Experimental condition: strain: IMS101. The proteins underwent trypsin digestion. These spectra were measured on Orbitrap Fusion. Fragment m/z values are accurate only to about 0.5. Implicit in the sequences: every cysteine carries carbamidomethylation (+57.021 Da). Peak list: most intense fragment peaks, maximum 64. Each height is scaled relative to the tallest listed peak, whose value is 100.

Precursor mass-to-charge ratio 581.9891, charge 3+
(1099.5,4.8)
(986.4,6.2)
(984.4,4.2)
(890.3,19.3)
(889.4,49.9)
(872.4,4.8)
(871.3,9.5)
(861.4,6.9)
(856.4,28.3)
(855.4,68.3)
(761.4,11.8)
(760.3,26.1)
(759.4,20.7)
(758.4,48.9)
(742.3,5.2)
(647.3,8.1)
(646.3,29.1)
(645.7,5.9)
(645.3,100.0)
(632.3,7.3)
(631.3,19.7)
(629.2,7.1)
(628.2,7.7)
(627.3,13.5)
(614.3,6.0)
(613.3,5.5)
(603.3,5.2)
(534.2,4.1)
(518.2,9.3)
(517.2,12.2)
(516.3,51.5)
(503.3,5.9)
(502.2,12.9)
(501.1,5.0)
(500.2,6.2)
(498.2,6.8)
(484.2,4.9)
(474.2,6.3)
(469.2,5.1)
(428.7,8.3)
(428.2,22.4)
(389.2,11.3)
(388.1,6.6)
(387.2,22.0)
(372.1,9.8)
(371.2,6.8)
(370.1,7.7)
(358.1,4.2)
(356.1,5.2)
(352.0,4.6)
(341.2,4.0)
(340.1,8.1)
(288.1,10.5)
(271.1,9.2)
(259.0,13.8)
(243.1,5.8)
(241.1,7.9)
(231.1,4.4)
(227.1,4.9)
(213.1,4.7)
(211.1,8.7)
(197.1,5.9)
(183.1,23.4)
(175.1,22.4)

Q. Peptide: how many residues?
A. 14 amino acid residues.

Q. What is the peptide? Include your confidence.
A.
* KFLLEEEPLEEVLR (confident)

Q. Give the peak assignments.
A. 175.1 y_1 | 259.0 b_2-NH3 or y_4 2+ | 271.1 y_2-NH3 | 288.1 y_2 | 372.1 b_3-NH3 | 387.2 y_3 | 388.1 y_3 iso1 | 389.2 b_3 | 428.2 y_7 2+ | 474.2 a_4 | 498.2 y_4-H2O | 502.2 b_4 | 503.3 b_4 iso1 | 516.3 y_4 | 517.2 y_4 iso1 | 603.3 a_5 | 614.3 b_5-NH3 | 627.3 y_5-H2O | 631.3 b_5 | 632.3 b_5 iso1 | 645.3 y_5 | 742.3 b_6-H2O | 758.4 y_6 | 759.4 y_6 iso1 | 760.3 b_6 | 761.4 b_6 iso1 | 855.4 y_7 | 856.4 y_7 iso1 | 889.4 b_7 | 890.3 b_7 iso1 | 984.4 y_8 | 986.4 b_8 | 1099.5 b_9

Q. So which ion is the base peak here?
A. The identity of the m/z 645.3 peak is y_5: the last 5 residues (EEVLR), charge 1+.

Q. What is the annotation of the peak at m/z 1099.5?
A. The ion at m/z 1099.5 is b_9, corresponding to the first 9 residues (KFLLEEEPL), charge 1+.

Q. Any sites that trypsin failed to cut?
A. After K1; 1 in total.